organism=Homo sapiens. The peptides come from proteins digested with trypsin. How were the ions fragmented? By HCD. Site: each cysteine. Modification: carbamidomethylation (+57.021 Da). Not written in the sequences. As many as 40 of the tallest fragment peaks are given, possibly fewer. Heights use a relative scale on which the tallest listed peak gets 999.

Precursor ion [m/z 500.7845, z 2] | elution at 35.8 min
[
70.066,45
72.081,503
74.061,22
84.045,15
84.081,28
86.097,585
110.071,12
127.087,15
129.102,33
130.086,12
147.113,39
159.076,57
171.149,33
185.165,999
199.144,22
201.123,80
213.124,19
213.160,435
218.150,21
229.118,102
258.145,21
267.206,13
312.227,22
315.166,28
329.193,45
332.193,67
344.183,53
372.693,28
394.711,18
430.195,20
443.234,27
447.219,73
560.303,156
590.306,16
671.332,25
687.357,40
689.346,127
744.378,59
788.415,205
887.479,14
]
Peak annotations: 147.113 -> y1 +K, 218.150 -> y2 +A, 332.193 -> y3 +N, 447.219 -> y4 +D, 560.303 -> y5 +I, 689.346 -> y6 +E, 788.415 -> y7 +V, 394.711 -> y7 2+, 887.479 -> y8 +V, 213.160 -> b2 +LV, 312.227 -> b3 +V, 129.102 -> y1-H2O, 130.086 -> y1-NH3, 201.123 -> y2-NH3, 315.166 -> y3-NH3, 430.195 -> y4-NH3, 671.332 -> y6-H2O, 185.165 -> a2, 171.149 -> int VV-CO, 199.144 -> int VV, 229.118 -> int VE, 72.081 -> Imm-V, 84.045 -> Imm-E-H2O, 84.081 -> Imm-K-NH3, 86.097 -> Imm-L/I
Top hit: LVVEIDNAK
Estimated probability: 70%
Not ruled out: LVVQ(+0.98)IDNAK 20%
More than one peptide fits the precursor and some of the fragments.
Measured neutral mass: 999.554 Da
Probable second peptide in the scan: TGVGPFNPGR (2+, m/z 501.26): 159.076 -> b2, 258.145 -> b3, 329.193 -> y3, 443.234 -> y4, 590.306 -> y5, 687.357 -> y6, 744.378 -> y7